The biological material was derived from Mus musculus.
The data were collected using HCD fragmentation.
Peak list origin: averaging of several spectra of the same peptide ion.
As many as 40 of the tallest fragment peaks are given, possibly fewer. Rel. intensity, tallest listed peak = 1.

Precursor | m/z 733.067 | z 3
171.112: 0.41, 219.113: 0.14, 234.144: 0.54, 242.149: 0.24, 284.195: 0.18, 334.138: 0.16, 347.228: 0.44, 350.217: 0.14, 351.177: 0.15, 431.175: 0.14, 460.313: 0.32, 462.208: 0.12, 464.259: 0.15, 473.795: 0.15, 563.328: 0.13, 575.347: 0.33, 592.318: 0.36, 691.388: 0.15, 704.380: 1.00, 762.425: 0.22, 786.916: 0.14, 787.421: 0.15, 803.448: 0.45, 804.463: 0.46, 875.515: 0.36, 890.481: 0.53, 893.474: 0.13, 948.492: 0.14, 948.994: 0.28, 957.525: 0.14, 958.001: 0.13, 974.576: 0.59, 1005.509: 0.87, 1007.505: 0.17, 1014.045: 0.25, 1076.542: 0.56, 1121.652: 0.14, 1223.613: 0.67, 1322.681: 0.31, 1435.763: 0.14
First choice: GLLQNVHLVFADSVEDILSK
Confidence: 99%
Alternative assignments: none
PTMs: none
Share of listed intensity explained: 86%
Cleavages seen: 15 of 19
From protein: Thrombospondin-2 (Thbs2, Q03350)
Species: Mus musculus
Order not fixed by the main ion series: G1-L2, N5-V6, E15-D16, S19-K20
Annotated peaks:
171.112: 0.41 [b2], 219.113: 0.14 [int FA], 234.144: 0.54 [y2], 242.149: 0.24 [int LQ], 284.195: 0.18 [b3], 334.138: 0.16 [int FAD], 347.228: 0.44 [y3], 350.217: 0.14 [int VHL], 351.177: 0.15 [int NVH], 431.175: 0.14 [int DSVE], 460.313: 0.32 [y4], 462.208: 0.12 [?], 464.259: 0.15 [int NVHL], 473.795: 0.15 [?], 563.328: 0.13 [?], 575.347: 0.33 [?], 592.318: 0.36 [?], 691.388: 0.15 [?], 704.380: 1.00 [y6], 762.425: 0.22 [b7], 786.916: 0.14 [y14++], 787.421: 0.15 [y14++ M+1], 803.448: 0.45 [y7], 804.463: 0.46 [y7 M+1], 875.515: 0.36 [b8], 890.481: 0.53 [y8], 893.474: 0.13 [y16++], 948.492: 0.14 [y17-H2O++], 948.994: 0.28 [y17-NH3++], 957.525: 0.14 [?], 958.001: 0.13 [?], 974.576: 0.59 [b9], 1005.509: 0.87 [y9], 1007.505: 0.17 [?], 1014.045: 0.25 [y18++], 1076.542: 0.56 [y10], 1121.652: 0.14 [b10], 1223.613: 0.67 [y11], 1322.681: 0.31 [y12], 1435.763: 0.14 [y13]